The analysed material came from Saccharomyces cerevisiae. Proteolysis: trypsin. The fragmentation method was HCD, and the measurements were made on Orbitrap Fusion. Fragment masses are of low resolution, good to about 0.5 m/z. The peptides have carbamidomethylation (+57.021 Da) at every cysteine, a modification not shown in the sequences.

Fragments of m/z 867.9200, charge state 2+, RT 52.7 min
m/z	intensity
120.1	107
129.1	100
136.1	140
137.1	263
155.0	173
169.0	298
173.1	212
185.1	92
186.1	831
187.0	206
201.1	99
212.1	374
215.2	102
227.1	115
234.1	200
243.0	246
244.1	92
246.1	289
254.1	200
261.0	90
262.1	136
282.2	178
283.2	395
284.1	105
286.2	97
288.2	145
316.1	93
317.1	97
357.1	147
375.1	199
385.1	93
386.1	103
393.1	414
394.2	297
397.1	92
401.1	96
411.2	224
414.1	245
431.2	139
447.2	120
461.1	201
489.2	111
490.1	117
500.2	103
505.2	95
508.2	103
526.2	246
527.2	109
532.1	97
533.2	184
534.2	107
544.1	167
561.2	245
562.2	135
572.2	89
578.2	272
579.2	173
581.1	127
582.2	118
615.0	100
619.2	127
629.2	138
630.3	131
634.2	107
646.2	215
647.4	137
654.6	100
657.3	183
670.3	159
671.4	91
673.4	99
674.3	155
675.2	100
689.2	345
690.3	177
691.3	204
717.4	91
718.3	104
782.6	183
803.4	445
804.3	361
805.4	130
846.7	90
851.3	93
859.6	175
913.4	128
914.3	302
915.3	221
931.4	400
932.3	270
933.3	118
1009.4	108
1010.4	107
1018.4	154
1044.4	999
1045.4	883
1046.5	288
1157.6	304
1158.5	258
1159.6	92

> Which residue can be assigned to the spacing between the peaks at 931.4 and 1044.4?
Here the gap is 113.0, a match for leucine or isoleucine (L/I) with its residue mass of 113.1.

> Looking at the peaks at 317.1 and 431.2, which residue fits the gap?
The gap amounts to 114.1; the matching residue is asparagine (N) at residue mass 114.0.

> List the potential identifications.
GQMNFILQNYDQAGK[Label:13C(6)15N(2)]
Estimated confidence: near certain, 99%

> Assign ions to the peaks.
155.0 (y1), 212.1 (y2), 283.2 (y3), 411.2 (y4), 526.2 (y5), 689.2 (y6), 803.4 (y7), 931.4 (y8), 1044.4 (y9), 1157.6 (y10), 186.1 (b2), 317.1 (b3), 431.2 (b4), 578.2 (b5), 691.3 (b6), 137.1 (y1-18), 508.2 (y5-18), 913.4 (y8-18), 169.0 (b2-17), 414.1 (b4-17), 561.2 (b5-17), 673.4 (b6-18), 674.3 (b6-17), 393.1 (y4-18 or y7-18(2+)), 914.3 (b8-18 or y8-17), 120.1 (F immonium), 136.1 (Y immonium), 527.2 (y5 isotope), 690.3 (y6 isotope), 932.3 (y8 isotope), 1158.5 (y10 isotope)

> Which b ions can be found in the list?
b2, b3, b4, b5 and b6.

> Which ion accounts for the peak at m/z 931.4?
m/z 931.4 is labelled y8, which refers to the last 8 residues (QNYDQAGK), charge 1+.